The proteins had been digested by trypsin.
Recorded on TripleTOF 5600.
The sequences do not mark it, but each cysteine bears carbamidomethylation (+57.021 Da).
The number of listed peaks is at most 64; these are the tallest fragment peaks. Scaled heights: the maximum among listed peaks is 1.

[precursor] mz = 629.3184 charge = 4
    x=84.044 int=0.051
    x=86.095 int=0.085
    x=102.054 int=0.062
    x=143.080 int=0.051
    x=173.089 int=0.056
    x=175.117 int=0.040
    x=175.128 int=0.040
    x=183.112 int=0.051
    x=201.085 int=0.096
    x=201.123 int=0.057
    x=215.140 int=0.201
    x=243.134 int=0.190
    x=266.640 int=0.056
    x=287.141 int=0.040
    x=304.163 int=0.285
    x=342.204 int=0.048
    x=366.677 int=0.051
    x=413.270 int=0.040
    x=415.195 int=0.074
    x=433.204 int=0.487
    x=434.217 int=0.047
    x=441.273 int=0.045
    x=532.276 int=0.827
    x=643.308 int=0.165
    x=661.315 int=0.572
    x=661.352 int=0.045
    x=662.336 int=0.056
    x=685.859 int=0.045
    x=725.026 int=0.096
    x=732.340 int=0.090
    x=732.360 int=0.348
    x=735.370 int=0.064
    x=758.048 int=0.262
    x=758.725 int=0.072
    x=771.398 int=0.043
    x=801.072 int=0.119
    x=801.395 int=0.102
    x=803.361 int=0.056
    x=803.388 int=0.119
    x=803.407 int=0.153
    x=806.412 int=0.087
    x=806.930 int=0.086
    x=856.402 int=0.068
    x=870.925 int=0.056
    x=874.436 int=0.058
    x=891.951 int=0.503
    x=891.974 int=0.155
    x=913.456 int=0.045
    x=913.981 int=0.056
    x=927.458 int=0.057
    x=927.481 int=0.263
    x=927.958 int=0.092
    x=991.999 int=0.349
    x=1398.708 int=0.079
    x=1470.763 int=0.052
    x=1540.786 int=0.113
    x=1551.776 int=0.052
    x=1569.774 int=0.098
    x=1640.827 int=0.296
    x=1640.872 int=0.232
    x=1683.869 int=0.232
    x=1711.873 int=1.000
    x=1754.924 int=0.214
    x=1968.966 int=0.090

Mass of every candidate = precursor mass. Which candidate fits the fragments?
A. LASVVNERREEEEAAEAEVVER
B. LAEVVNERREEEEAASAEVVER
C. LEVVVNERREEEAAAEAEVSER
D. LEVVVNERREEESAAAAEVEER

LEVVVNERREEESAAAAEVEER, listed as D.

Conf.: secure
Interpreted peaks:
175.117 y1
304.163 y2
433.204 y3
532.276 y4
266.640 y4^2
661.315 y5
732.360 y6
366.677 y6^2
803.388 y7
874.436 y8
725.026 y19^3
758.048 y20^3
801.072 y21^3
243.134 b2
342.204 b3
441.273 b4
1569.774 b13
1640.827 b14
1711.873 b15
891.951 b16^2
927.481 b17^2
991.999 b18^2
415.195 y3-H2O
643.308 y5-H2O
856.402 y8-H2O
927.458 y9-H2O
1551.776 b13-H2O
215.140 a2
1683.869 a15
84.044 imm(E-H2O)
86.095 imm(L/I)
102.054 imm(E)